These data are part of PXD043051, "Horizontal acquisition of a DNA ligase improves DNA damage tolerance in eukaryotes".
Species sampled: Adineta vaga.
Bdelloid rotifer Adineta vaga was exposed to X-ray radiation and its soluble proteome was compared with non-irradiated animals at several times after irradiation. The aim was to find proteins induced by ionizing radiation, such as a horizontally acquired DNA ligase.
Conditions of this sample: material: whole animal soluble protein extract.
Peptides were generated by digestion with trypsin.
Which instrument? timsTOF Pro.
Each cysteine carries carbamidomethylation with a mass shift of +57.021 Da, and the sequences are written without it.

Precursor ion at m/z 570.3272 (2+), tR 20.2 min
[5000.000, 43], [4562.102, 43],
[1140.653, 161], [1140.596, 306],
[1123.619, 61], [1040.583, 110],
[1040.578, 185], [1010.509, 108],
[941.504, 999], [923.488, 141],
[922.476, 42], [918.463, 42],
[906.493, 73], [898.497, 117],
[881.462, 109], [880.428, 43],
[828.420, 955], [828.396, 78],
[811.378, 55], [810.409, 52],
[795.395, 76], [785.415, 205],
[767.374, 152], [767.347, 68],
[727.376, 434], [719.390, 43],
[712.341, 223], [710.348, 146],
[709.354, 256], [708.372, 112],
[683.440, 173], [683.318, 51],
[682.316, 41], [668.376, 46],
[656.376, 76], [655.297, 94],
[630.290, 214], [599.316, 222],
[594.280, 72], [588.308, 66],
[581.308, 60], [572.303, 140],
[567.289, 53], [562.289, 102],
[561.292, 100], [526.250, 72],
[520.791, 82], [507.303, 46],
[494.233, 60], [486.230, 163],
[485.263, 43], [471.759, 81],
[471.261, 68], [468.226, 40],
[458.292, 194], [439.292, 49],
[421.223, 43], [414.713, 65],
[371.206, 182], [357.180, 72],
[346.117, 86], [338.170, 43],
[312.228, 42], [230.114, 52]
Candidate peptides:
#1 VVITQLDHSK - 99%
Modifications: none
Calculated monoisotopic mass: 1138.6346 Da
Precursor error: +4.6 ppm
Bonds covered: 8 of 9
Neutral mass: 1138.640 Da
Peak labels:
230.11 internal TQ
312.23 b3
357.18 internal QLD
371.21 y3
414.71 y7^2+
468.23 y4-H2O
471.26 y8^2+
471.76 y8^2+ isotope
486.23 y4
494.23 internal QLDH
520.79 y9^2+
581.31 y5-H2O
599.32 y5
709.35 y6-H2O
710.35 y6-NH3
727.38 y6
810.41 y7-H2O
828.42 y7
906.49 b8
923.49 y8-H2O
941.50 y8
1040.58 y9
Further peaks fit a co-eluting peptide: KELLESYEK, 2+, precursor 569.80. Ions: y4 526.25, y5 655.30, y7 881.46, y8 1010.51